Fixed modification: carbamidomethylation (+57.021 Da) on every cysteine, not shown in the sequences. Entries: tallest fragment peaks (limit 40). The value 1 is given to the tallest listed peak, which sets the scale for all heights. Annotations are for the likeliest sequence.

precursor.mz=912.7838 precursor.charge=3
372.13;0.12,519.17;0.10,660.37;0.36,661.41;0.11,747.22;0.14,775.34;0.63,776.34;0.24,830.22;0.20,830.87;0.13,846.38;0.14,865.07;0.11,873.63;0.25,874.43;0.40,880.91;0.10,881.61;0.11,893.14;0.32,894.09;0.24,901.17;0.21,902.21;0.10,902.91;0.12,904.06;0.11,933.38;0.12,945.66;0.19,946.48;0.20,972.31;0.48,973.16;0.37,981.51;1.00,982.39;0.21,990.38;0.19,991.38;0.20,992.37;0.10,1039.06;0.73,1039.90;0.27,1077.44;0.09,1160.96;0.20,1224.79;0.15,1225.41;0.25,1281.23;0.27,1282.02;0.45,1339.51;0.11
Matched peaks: y6 = 660.37, y7 = 775.34, y8 = 846.38, y9 = 933.38, y10 = 990.38, y11 = 1077.44, b20++ = 830.22, b22++ = 902.91, b24++ = 981.51, b25++ = 1039.06, b27++ = 1160.96, b29++ = 1225.41, b30++ = 1282.02, b21-H2O++ = 865.07, b24-H2O++ or y10-H2O = 972.31, y6 iso1 = 661.41, y7 iso1 = 776.34
Candidate peptides:
#1 AAPAAEHGTTAAPAAATGAASGSADPFGALR [highly likely, 90%]
Modifications: none
Calculated monoisotopic mass: 2735.3263 Da
Share of listed intensity explained: 55%
Bond coverage: 9 of 30
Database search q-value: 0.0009

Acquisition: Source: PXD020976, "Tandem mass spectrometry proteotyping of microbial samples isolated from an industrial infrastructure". Proteins were proteolysed with trypsin. Spectra were acquired on LTQ Orbitrap. Expect fragment mass errors of up to 0.5 m/z.